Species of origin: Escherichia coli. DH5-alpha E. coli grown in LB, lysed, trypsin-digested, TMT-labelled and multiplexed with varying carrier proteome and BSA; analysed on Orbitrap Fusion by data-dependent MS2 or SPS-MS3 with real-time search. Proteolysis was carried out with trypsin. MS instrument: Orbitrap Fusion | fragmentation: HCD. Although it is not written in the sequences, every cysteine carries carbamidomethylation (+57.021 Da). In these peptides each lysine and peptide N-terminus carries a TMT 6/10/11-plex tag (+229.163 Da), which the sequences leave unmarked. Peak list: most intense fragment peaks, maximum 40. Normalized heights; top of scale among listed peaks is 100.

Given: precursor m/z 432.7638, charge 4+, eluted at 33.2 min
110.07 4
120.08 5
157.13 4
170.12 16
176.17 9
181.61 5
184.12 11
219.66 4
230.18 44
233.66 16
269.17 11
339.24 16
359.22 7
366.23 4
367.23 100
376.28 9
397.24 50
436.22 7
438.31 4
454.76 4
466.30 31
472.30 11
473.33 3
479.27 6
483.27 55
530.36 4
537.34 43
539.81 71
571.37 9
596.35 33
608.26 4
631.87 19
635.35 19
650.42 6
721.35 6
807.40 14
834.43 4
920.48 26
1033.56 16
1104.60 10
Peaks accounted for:
| m/z | ion |
|---|---|
| 110.07 | immonium H |
| 184.12 | b1++ |
| 233.66 | b2++ |
| 269.17 | b3++ |
| 339.24 | a1 |
| 367.23 | b1 |
| 376.28 | y1 |
| 438.31 | a2 |
| 454.76 | y6++ |
| 466.30 | b2 |
| 473.33 | y2 |
| 479.27 | b7++ |
| 483.27 | y7++ |
| 530.36 | y3 |
| 537.34 | b3 |
| 539.81 | y8++ |
| 596.35 | y9++ |
| 631.87 | y10++ |
| 650.42 | b4 |
Proposed peptide: HVAILGDLQGPK plus a sodium ion in place of a proton (+21.982 Da), site not determined - 90%
Protein match: Pyruvate kinase II (pykA, P21599)
Protein positions: 64-75
Observed mass: 1727.026 Da